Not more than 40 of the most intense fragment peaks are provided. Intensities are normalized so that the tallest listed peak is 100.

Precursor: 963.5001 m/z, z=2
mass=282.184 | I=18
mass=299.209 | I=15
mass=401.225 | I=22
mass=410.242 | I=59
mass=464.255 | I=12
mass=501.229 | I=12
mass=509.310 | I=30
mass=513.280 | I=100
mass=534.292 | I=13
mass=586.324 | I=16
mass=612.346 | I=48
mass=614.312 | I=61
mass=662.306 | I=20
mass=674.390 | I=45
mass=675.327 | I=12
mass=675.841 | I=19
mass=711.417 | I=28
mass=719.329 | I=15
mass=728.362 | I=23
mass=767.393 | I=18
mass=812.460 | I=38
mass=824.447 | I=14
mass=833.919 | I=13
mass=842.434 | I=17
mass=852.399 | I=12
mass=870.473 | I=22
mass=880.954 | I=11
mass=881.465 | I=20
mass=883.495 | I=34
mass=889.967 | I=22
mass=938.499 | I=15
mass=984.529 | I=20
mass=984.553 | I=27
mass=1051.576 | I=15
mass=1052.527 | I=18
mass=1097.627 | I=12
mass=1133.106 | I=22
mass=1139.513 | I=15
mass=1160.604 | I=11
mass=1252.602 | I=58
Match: MGLVSC(pam)GPPPELPLAQVF [0.90]
Modified residues: propionamide on C6
Chemical formula: C88H140N20O24S2
Bond coverage: 5 of 17
Protein match: Brevican core protein (BCAN, Q96GW7)
Protein's organism: Homo sapiens
Order taken from the database: M1-V4, S5-C6, P8-L12, P13-L14, A15-F18
Fragment matches: 401.225 (b4) | 464.255 (y4) | 662.306 (b6) | 674.390 (y6) | 719.329 (b7)

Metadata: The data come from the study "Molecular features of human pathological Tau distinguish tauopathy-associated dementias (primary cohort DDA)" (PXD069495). Sample source (organism): Homo sapiens. The digesting enzyme was trypsin. MS instrument: timsTOF Pro.